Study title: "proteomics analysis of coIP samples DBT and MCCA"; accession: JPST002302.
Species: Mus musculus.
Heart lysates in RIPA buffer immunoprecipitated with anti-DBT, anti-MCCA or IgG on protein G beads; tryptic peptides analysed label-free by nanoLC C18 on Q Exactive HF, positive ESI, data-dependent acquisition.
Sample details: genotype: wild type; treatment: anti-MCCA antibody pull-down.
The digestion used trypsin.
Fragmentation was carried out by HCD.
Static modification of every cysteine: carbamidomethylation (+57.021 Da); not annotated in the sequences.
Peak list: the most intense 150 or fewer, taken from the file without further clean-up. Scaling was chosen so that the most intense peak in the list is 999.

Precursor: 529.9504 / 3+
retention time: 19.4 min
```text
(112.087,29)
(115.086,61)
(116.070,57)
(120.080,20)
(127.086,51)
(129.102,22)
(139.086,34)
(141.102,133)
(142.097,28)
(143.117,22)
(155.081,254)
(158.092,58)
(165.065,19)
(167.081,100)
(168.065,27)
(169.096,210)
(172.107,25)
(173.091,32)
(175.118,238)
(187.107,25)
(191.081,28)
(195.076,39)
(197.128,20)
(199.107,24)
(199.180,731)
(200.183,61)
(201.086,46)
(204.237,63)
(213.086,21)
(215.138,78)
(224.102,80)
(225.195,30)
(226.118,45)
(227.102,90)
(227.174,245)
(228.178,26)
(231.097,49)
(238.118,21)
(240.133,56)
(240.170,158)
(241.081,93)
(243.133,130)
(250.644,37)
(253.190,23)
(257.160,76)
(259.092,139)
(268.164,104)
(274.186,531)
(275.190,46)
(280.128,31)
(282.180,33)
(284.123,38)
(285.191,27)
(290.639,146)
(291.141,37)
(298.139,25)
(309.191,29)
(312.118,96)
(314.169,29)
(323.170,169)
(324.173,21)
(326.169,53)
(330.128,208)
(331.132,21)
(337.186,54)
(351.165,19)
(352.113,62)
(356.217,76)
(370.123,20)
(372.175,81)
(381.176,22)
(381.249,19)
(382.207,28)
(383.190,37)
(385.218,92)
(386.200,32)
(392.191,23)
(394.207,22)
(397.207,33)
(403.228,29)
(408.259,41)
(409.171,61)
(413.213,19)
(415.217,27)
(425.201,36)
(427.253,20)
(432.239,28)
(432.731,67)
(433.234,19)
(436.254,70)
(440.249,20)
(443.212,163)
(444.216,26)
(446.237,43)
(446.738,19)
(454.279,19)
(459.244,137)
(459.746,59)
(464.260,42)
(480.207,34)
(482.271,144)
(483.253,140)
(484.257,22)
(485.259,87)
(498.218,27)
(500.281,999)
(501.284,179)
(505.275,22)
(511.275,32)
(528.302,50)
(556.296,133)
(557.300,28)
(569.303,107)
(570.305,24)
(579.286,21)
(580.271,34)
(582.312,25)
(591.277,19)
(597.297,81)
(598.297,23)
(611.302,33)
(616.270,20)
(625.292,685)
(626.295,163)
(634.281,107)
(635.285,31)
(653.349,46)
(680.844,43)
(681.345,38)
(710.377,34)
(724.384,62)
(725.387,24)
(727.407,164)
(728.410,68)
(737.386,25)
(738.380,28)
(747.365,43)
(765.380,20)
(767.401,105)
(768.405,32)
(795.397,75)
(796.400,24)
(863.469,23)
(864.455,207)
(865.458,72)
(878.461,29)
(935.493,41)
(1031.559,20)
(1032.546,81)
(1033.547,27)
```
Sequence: IIEEAPAPGIN[Ammonia-loss]PEVR (favoured)
Matched peaks: R-17 immonium (112.087) | int PG-28 (127.086) | int AP-28 (141.102) | int PG (155.081) | y1-17 (158.092) | int N[Ammonia-loss]P-28 (167.081) | int AP (169.096) | int EA-28 (173.091) | y1 (175.118) | int N[Ammonia-loss]P (195.076) | int PE-28 (199.107) | a2 (199.180) | a2 isotope (200.183) | int EA (201.086) | int IE-28 (215.138) | int APG (226.118) | int PE (227.102) | b2 (227.174) | b2 isotope (228.178) | int EE-28 (231.097) | int APA (240.133) | int EE-18 (241.081) | int IE (243.133) | y4^2 (250.644) | y2-17 (257.160) | int EE (259.092) | int PGI (268.164) | y2 (274.186) | y2 isotope (275.190) | int EAP-18 (280.128) | y5-17^2 (290.639) | y5-17^2 isotope (291.141) | int EAP (298.139) | int EEA-18 (312.118) | int PAPG (323.170) | int PAPG isotope (324.173) | int PEV (326.169) | int EEA (330.128) | int EEA isotope (331.132) | int APAP (337.186) | b3 (356.217) | int IEE (372.175) | y3-18 (385.218) | y3-17 (386.200) | y3 (403.228) | y8^2 (432.731) | y8^2 isotope (433.234) | int PAPGI (436.254) | int IEEA (443.212) | int IEEA isotope (444.216) | y9-18^2 (459.244) | y9-18^2 isotope (459.746) | y4-18 (482.271) | y4-17 (483.253) | y4-17 isotope (484.257) | b4 (485.259) | y4 (500.281) | y4 isotope (501.284) | a5 (528.302) | b5 (556.296) | b5 isotope (557.300) | y5-18 (579.286) | y5-17 (580.271) | int PGIN[Ammonia-loss]PE (591.277) | y5 (597.297) | y5 isotope (598.297) | b6 (653.349) | y6 (710.377) | b7 (724.384) | b7 isotope (725.387) | y7 (767.401) | y7 isotope (768.405) | y8 (864.455) | y8 isotope (865.458) | b9 (878.461) | y9 (935.493) | y10 (1032.546) | y10 isotope (1033.547)